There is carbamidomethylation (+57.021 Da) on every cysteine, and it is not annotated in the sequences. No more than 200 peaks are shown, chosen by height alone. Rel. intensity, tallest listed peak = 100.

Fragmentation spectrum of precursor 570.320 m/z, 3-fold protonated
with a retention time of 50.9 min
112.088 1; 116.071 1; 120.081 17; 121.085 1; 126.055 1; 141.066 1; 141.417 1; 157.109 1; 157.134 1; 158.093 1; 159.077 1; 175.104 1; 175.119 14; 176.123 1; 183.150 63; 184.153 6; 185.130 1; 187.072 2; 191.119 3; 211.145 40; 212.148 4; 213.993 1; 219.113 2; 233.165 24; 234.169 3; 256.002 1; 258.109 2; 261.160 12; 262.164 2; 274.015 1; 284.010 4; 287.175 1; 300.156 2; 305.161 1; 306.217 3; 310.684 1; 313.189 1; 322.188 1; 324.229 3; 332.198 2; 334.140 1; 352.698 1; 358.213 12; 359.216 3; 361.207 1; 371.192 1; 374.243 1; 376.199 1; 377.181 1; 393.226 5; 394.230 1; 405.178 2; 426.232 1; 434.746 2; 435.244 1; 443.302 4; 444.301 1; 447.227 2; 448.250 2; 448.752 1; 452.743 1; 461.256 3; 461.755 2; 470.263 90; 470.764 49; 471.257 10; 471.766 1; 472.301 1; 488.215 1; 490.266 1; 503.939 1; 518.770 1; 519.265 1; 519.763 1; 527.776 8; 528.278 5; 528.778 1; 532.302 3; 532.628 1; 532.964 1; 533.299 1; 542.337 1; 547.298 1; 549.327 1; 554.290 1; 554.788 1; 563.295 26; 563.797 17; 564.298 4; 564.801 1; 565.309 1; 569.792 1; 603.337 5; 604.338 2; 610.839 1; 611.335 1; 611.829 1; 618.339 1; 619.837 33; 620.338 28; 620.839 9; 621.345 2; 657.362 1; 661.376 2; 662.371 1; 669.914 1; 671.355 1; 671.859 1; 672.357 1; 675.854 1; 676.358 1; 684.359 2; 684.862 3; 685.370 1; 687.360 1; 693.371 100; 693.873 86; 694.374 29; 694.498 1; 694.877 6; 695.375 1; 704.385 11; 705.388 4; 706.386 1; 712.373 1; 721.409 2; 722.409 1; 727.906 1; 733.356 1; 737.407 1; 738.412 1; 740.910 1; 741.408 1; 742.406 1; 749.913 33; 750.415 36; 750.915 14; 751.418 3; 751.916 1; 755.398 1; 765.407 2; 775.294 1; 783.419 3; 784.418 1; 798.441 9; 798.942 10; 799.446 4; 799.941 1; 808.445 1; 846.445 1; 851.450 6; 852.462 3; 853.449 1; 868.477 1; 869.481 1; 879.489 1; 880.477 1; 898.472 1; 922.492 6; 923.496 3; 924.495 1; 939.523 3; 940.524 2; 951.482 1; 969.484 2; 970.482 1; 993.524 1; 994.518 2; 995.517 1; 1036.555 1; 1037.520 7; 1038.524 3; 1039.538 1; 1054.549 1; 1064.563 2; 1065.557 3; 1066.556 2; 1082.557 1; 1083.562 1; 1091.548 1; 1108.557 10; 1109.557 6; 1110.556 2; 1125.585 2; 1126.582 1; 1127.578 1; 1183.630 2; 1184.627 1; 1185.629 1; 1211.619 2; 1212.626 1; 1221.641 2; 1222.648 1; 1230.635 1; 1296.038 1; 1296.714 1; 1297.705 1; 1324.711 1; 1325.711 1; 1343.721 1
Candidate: LPIFIADAFTARAFR
Confidence: fairly high
Mods: none; Matched intensity: 91%; Backbone bonds with an ion: 14 of 14; Organism: Homo sapiens; Measured neutral mass: 1707.938 Da
Ions assigned: 112.088 Imm-R-NH3, 120.081 Imm-F, 121.085 Imm-F isotope, 157.109 y1-H2O, 157.134 IA-CO internal, 158.093 y1-NH3, 159.077 AD-CO internal, 175.119 y1, 176.123 y1 isotope, 183.150 a2, 184.153 a2 isotope, 185.130 IA internal, 187.072 AD internal, 191.119 AF-CO internal, 211.145 b2, 212.148 b2 isotope, 219.113 AF internal, 233.165 IF-CO internal, 234.169 IF-CO internal isotope, 258.109 ADA internal, 261.160 IF internal, 262.164 IF internal isotope, 300.156 IAD internal, 305.161 y2-NH3, 306.217 b3-H2O, 310.684 y5++, 322.188 y2, 324.229 b3, 332.198 FIA internal, 334.140 DAF internal, 352.698 y6-NH3++, 358.213 PIF internal, 359.216 PIF internal isotope, 361.207 y6++, 371.192 IADA internal, 374.243 IFI internal, 376.199 y3-NH3, 393.226 y3, 394.230 y3 isotope, 405.178 ADAF internal, 426.232 y7-NH3++, 434.746 y7++, 435.244 y7++ isotope, 447.227 FIAD internal, 461.256 y8-H2O++, 461.755 y8-H2O++ isotope, 470.263 y8++, 470.764 y8++ isotope, 518.770 y9-H2O++, 519.265 y9-NH3++, 519.763 y9-NH3++ isotope, 527.776 y9++, 528.278 y9++ isotope, 528.778 y9++ 2nd isotope, 532.302 y4-NH3, 532.628 y14+++, 532.964 y14+++ isotope, 533.299 y14+++ 2nd isotope, 542.337 PIFIA internal, 549.327 y4, 554.290 y10-H2O++, 554.788 y10-H2O++ isotope, 563.295 y10++, 563.797 y10++ isotope, 564.298 y10++ 2nd isotope, 564.801 y10++ 3rd isotope, 603.337 y5-NH3, 604.338 y5-NH3 isotope, 619.837 y11++, 620.338 y11++ isotope, 620.839 y11++ 2nd isotope, 621.345 y11++ 3rd isotope, 657.362 PIFIAD internal, 684.862 y12-NH3++, 685.370 y12-NH3++ isotope, 693.371 y12++, 693.873 y12++ isotope, 694.374 y12++ 2nd isotope, 694.877 y12++ 3rd isotope, 704.385 y6-NH3, 705.388 y6-NH3 isotope, 706.386 y6-NH3 2nd isotope, 721.409 y6, 722.409 y6 isotope, 740.910 y13-H2O++, 741.408 y13-NH3++, 749.913 y13++, 750.415 y13++ isotope, 750.915 y13++ 2nd isotope, 751.418 y13++ 3rd isotope, 798.441 y14++, 798.942 y14++ isotope, 799.446 y14++ 2nd isotope, 799.941 y14++ 3rd isotope, 851.450 y7-NH3, 868.477 y7, 869.481 y7 isotope, 922.492 y8-NH3, 923.496 y8-NH3 isotope, 924.495 y8-NH3 2nd isotope, 939.523 y8, 940.524 y8 isotope, 1037.520 y9-NH3, 1038.524 y9-NH3 isotope, 1054.549 y9, 1108.557 y10-NH3, 1109.557 y10-NH3 isotope, 1110.556 y10-NH3 2nd isotope, 1125.585 y10, 1126.582 y10 isotope, 1127.578 y10 2nd isotope, 1221.641 y11-NH3, 1222.648 y11-NH3 isotope

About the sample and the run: The biological material was derived from Homo sapiens. Digestion protease: trypsin. Ions fragmented via HCD.